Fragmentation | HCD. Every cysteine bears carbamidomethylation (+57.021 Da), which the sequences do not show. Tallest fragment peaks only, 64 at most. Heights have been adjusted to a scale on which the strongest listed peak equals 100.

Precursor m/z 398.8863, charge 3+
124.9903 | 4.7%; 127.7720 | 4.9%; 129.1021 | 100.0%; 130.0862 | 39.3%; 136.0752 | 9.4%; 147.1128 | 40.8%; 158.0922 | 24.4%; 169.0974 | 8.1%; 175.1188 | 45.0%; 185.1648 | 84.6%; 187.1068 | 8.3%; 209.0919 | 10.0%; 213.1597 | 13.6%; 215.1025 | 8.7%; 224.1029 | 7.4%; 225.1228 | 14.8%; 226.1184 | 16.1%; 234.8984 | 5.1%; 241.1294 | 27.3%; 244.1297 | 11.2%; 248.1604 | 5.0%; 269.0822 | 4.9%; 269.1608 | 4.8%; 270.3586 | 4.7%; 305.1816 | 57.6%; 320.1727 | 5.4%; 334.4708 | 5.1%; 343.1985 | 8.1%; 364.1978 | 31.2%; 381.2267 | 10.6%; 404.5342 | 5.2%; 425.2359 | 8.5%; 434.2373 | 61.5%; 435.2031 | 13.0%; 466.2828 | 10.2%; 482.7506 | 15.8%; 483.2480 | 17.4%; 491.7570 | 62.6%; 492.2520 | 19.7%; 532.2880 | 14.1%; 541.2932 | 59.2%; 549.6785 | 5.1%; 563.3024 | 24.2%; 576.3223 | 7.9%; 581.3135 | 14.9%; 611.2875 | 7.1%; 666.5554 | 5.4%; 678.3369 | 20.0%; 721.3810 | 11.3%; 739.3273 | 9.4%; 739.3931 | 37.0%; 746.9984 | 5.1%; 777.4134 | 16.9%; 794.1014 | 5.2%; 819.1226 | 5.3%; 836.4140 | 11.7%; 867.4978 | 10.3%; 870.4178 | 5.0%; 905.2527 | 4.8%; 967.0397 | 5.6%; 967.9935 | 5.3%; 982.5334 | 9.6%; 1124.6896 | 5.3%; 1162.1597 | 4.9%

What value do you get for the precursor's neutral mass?
1193.637 Da; that is (m/z − 1.00728) times 3.

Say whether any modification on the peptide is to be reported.
The answer is no.

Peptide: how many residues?
The peptide is 10 residues long.

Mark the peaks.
{"y(1)-H2O": 129.1021, "y(1)-NH3": 130.0862, "imm. Y": 136.0752, "y(1)": 147.1128, "a(2)": 185.1648, "int. VD-CO": 187.1068, "b(2)": 213.1597, "int. VD": 215.1025, "int. DK": 244.1297, "y(2)": 248.1604, "y(3)": 305.1816, "int. YR": 320.1727, "int. VDK": 343.1985, "y(7)-H2O²⁺": 425.2359, "y(7)²⁺": 434.2373, "y(8)-H2O²⁺": 482.7506, "y(8)-H2O²⁺ 13C": 483.2480}

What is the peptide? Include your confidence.
IVDKYRDGTK
Match probability: 98%

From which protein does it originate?
2',3'-cyclic-nucleotide 3'-phosphodiesterase (CNP, P09543), residues 70 to 79.

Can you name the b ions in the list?
b2.

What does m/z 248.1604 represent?
At m/z 248.1604: y(2), corresponding to the last 2 residues (TK), charge 1+.

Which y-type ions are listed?
y1, y2, y3 and y7.